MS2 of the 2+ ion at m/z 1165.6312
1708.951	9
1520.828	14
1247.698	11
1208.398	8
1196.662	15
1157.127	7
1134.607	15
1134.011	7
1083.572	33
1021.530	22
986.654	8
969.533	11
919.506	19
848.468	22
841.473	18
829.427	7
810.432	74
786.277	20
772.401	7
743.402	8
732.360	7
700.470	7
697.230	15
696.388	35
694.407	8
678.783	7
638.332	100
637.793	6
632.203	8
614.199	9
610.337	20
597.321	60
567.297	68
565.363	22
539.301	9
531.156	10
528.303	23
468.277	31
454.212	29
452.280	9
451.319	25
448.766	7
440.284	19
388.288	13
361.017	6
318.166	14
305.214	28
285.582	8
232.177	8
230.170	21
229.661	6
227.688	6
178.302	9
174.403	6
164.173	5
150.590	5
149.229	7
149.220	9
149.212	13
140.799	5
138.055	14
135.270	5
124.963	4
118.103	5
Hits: {"(+304.21)-YEVNPNLINQFENK(+304.21)": "99%"}
Modifications: a TMTpro tag on the N-terminus and a TMTpro tag on K14
Formula: C93[13C]14H166N22[15N]4O31
Calculated monoisotopic mass: 2329.2563 Da
Error: -3.6 ppm
Explained intensity: 42%
Bonds covered: 12 of 13
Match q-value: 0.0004
Order not fixed by the main ion series: P5-N6
Assigned peaks: {"cleaved tag": 305.214, "a1": 440.284, "y1": 451.319, "b1": 468.277, "y2": 565.363, "b2": 597.321, "y3": 694.407, "b3": 696.388, "b4": 810.432, "y4": 841.473, "y5": 969.533, "b6": 1021.530, "y6": 1083.572, "b7": 1134.607, "parent-NH3++": 1157.127, "y7": 1196.662, "b8": 1247.698, "y10": 1520.828}

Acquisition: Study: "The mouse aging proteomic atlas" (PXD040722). Derived from Mus musculus. Recorded for this sample: strain: C57BL/6J; genotype: wild type; mixed in run: ages 6, 15, 24 and 30 months. Proteins were subjected to digestion with trypsin. The instrument used was Orbitrap Fusion Lumos.